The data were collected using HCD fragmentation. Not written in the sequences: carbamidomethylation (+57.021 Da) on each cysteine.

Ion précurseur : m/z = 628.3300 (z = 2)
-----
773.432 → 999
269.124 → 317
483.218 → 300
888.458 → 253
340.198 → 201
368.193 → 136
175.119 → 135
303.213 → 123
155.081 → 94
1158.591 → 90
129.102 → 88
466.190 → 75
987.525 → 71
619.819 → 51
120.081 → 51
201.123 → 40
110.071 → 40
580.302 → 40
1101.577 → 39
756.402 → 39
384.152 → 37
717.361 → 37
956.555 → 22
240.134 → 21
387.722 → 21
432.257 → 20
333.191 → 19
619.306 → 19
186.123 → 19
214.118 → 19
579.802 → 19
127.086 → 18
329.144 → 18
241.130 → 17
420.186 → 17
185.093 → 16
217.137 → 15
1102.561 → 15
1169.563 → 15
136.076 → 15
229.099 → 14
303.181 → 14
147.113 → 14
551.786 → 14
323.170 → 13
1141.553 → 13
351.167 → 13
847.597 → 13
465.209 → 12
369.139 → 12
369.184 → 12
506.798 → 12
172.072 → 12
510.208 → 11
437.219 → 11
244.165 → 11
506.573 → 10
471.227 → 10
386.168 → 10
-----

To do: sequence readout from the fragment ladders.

The precursor appears at m/z 628.3300 with charge 2+; its neutral mass is 1254.645 Da.

y-ion ladder, read starting at the C-terminus, from H2O plus a proton (19.018):
y1 175.119: +156.101 = R
y2 303.213: +128.094 = K
y3 432.257: +129.044 = E
y 773.432: +341.175 = an unresolved gap
y 888.458: +115.026 = D
y 987.525: +99.067 = V
y 1101.577: +114.052 = N
y 1158.591: +57.014 = G
From the final y ion to the full peptide (MH+): 97.06 = P

Reading the b ions from the N-terminus, with a proton (1.007) as the start:
b2 155.081: +154.074 = tentatively G + P, order unknown
b3 269.124: +114.043 = N
b4 368.193: +99.069 = V
b5 483.218: +115.025 = D

Result: PGNVD[341.175]EKR, incomplete where a mass is shown.

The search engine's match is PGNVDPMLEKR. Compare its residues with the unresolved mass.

Gap 341.175 -> PML (341.177)
The whole peptide comes to 1254.639 Da, against 1254.645 measured.

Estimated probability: 0.99
Fragment assignments: 175.119 y1; 303.213 y2; 432.257 y3; 773.432 y6; 888.458 y7; 987.525 y8; 1101.577 y9; 1158.591 y10; 579.802 y10++; 155.081 b2; 269.124 b3; 368.193 b4; 483.218 b5; 756.402 y6-NH3; 1141.553 y10-NH3; 351.167 b4-NH3; 465.209 b5-H2O; 466.190 b5-NH3; 127.086 a2; 241.130 a3; 340.198 a4; 619.819 p-NH3++; 172.072 int. GN; 186.123 int. NV-CO; 214.118 int. NV; 229.099 int. PM; 329.144 int. NVD; 386.168 int. GNVD; 471.227 int. PMLE